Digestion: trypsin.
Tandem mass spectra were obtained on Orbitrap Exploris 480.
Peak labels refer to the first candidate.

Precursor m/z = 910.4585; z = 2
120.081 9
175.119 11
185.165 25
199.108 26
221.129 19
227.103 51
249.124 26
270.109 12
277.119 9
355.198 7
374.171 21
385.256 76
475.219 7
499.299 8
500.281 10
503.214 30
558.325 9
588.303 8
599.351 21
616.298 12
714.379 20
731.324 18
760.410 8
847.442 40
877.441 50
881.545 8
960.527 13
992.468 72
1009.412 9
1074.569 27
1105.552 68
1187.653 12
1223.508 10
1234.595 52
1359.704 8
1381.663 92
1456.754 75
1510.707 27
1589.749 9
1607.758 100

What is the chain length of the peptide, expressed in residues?
The peptide is 15 residues long.

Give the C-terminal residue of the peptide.
Arginine (R).

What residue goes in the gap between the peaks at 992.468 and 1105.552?
The spacing comes out at 113.084. That corresponds to leucine or isoleucine (L/I), residue mass 113.084.

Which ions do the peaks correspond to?
* 120.081 = immonium F
* 175.119 = y1+
* 185.165 = a2+
* 199.108 = internal PE-CO
* 227.103 = internal PE
* 249.124 = internal EF-CO
* 277.119 = internal EF
* 374.171 = internal PEF
* 385.256 = y3+
* 500.281 = y4+
* 503.214 = internal PEFE
* 599.351 = y5+
* 616.298 = internal PEFEL
* 714.379 = y6+
* 731.324 = internal PEFELD
* 877.441 = y7+
* 992.468 = y8+
* 1105.552 = y9+
* 1234.595 = y10+
* 1381.663 = y11+
* 1510.707 = y12+
* 1589.749 = y13-H2O+
* 1607.758 = y13+

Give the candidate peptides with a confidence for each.
1) VIPEFELDYDVDPIR (0.99)

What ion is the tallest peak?
The m/z 1607.758 peak is y13+, meaning the last 13 residues (PEFELDYDVDPIR), charge 1+.

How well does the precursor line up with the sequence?
The expected m/z is 910.4593, making the error -0.8 ppm.

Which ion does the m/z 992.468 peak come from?
You are looking at y8+ at m/z 992.468, which corresponds to the last 8 residues (DYDVDPIR), charge 1+.

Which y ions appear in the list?
y1, y3, y4, y5, y6, y7, y8, y9, y10, y11, y12 and y13.